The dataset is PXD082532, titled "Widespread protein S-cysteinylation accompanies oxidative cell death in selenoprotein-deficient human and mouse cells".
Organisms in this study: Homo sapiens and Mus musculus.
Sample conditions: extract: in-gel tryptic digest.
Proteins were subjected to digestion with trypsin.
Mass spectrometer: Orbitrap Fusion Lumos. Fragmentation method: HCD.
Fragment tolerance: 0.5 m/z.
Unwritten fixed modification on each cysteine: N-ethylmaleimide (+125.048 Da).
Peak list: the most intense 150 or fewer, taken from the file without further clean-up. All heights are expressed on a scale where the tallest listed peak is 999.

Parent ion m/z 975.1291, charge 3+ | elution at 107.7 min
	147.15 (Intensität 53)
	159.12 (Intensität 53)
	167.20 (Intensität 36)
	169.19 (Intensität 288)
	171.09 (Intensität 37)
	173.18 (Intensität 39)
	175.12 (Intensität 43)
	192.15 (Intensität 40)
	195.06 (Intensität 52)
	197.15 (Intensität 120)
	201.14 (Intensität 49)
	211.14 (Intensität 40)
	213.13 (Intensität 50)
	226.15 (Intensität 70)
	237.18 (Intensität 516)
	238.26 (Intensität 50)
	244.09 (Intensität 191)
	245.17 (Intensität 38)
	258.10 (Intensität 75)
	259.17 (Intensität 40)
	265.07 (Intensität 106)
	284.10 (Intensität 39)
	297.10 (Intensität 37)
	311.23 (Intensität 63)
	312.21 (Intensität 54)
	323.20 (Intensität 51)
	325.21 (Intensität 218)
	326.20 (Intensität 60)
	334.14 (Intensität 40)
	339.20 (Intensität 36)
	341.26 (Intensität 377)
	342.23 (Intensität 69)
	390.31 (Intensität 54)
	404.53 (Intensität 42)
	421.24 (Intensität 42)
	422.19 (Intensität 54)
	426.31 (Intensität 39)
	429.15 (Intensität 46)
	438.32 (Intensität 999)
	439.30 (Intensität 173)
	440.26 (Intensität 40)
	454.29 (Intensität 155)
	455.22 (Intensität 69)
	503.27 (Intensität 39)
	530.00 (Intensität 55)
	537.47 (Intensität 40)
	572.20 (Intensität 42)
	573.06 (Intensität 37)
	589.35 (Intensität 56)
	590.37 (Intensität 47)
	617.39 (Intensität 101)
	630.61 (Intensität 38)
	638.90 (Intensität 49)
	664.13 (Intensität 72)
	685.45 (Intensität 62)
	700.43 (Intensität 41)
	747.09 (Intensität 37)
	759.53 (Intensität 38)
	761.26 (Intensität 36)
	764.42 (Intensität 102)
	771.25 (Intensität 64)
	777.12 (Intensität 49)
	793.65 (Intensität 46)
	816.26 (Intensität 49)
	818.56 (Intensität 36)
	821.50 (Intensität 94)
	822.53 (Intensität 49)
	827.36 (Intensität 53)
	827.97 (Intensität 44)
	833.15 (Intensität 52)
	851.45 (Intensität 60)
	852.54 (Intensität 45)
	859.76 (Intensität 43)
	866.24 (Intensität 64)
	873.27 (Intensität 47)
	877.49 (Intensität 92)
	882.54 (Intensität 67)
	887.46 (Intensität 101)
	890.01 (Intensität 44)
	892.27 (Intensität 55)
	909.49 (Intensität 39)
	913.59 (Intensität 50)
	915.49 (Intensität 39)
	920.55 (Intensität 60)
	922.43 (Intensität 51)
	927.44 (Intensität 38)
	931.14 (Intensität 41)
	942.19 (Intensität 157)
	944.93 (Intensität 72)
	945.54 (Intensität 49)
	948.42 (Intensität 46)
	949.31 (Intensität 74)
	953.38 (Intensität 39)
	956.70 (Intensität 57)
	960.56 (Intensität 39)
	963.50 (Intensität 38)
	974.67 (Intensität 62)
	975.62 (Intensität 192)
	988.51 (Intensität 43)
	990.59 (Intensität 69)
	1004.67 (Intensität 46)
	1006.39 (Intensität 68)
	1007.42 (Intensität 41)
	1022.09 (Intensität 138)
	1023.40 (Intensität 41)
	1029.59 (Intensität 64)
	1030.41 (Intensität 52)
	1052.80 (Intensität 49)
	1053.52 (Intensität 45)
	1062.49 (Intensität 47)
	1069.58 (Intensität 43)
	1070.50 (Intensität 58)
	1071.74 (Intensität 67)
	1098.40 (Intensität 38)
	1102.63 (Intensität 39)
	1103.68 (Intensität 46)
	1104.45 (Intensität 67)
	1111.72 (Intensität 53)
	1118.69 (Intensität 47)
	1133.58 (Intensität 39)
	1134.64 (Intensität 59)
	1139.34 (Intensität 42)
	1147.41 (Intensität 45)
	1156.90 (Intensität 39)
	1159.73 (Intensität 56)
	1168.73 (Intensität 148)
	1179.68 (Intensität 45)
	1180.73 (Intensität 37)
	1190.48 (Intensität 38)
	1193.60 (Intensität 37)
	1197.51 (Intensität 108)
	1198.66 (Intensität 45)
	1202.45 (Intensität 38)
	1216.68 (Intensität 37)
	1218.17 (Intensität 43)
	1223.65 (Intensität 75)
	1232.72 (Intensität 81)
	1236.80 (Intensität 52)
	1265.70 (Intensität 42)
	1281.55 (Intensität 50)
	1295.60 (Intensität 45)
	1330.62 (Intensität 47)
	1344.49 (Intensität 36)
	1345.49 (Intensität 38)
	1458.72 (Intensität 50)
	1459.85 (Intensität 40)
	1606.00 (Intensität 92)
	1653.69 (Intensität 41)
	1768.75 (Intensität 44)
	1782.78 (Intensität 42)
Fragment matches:
147.15,y1+
244.09,y2+
341.26,y3+
438.32,y4+
537.47,y5+
821.50,y7+
922.43,y8+
1069.58,y9+
1197.51,y10+
1653.69,y13+
1782.78,y14+
1022.09,y16++
887.46,y21+++
265.07,b2+
589.35,b5+
237.18,a2+
439.30,y4+ M+1
822.53,y7+ M+1
1198.66,y10+ M+1
Leading candidate: TYPVQEYFLEDCIQM[+15.9949]THFVPPPK
ID confidence: 99%
PTMs: oxidation on M15; Molecular formula: C136H195N29O39S2; Calculated mass: 2922.3608 Da; Share of listed intensity explained: 30%; Bond coverage: 14 of 22; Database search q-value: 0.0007; Protein: ATP-dependent RNA helicase A (DHX9, Q08211)